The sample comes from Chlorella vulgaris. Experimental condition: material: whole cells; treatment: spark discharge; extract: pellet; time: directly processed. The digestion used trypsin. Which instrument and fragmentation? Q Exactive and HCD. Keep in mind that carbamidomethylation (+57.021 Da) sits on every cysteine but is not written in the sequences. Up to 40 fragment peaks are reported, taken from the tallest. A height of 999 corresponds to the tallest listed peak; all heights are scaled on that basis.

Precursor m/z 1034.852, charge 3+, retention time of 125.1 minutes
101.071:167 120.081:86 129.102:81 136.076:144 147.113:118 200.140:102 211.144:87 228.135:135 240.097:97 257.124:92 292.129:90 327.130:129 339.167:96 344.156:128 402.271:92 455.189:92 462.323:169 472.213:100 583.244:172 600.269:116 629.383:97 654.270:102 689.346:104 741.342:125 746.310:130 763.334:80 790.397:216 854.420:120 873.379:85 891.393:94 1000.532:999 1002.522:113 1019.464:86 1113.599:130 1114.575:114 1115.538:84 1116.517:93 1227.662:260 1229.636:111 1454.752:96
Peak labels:
m/z 147.113: y1
m/z 402.271: y4
m/z 689.346: y7
m/z 790.397: y8
m/z 1000.532: y10
m/z 1113.599: y11
m/z 1227.662: y12
m/z 344.156: b3
m/z 472.213: b4
m/z 600.269: b5
m/z 763.334: b6
m/z 891.393: b7
m/z 1019.464: b8
m/z 129.102: y1-H2O
m/z 327.130: b3-NH3
m/z 455.189: b4-NH3
m/z 583.244: b5-NH3
m/z 746.310: b6-NH3
m/z 873.379: b7-H2O
m/z 101.071: a1
m/z 200.140: internal NI-CO
m/z 211.144: internal LP
m/z 228.135: internal NI
m/z 257.124: internal QQ
m/z 292.129: internal QY
m/z 136.076: immonium Y
Sequence: QSQQQYQQLM(+15.99)AGLQNINLPLTGDDAAIK, 90%
Intensity explained: 73%; Backbone bonds with an ion: 13 of 27; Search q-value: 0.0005; From protein: Uncharacterized protein (D9Q98_001862, A0A9D4TV81); Protein positions: 53-80